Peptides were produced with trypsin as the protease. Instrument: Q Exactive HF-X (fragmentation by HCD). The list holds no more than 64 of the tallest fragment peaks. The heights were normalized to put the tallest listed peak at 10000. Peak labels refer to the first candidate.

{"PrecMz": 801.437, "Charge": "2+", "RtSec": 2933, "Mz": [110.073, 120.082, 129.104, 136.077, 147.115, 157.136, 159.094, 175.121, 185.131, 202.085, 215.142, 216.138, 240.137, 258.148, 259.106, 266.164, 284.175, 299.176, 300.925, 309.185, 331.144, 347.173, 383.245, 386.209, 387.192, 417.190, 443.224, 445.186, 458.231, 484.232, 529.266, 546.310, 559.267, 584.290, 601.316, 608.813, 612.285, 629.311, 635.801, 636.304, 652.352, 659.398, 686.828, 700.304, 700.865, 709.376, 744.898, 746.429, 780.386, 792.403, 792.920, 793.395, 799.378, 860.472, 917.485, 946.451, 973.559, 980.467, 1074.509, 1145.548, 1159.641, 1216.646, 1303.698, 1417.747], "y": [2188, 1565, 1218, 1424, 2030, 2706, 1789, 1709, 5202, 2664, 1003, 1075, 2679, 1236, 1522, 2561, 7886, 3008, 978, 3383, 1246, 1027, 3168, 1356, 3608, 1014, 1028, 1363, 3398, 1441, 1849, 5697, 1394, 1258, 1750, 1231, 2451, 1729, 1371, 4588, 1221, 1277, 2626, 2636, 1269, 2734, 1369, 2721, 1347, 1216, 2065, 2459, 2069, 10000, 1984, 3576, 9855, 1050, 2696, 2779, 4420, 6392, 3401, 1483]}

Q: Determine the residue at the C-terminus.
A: Lysine (K)

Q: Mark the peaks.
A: 147.115 is y1 +K, 284.175 is y2 +H, 383.245 is y3 +V, 546.310 is y4 +Y, 659.398 is y5 +I, 746.429 is y6 +S, 860.472 is y7 +N, 973.559 is y8 +I, 1159.641 is y9 +W, 1303.698 is y11 +SG, 652.352 is y11^2, 1417.747 is y12 +N, 709.376 is y12^2, 744.898 is y13^2 +A, 185.131 is b2 +LA, 299.176 is b3 +N, 386.209 is b4 +S, 629.311 is b6 +GW, 129.104 is y1-H2O, 266.164 is y2-H2O, 700.865 is y12-NH3^2, 612.285 is b6-NH3, 157.136 is a2, 601.316 is a6, 792.920 is precursor-NH3^2, 202.085 is int NS, 259.106 is int NSG, 331.144 is int SGW, 445.186 is int NSGW, 110.073 is immonium H, 136.077 is immonium Y, 159.094 is immonium W

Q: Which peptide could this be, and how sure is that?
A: LANSGWINSIYVHK
ID confidence: confident

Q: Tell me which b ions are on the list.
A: b2, b3, b4 and b6.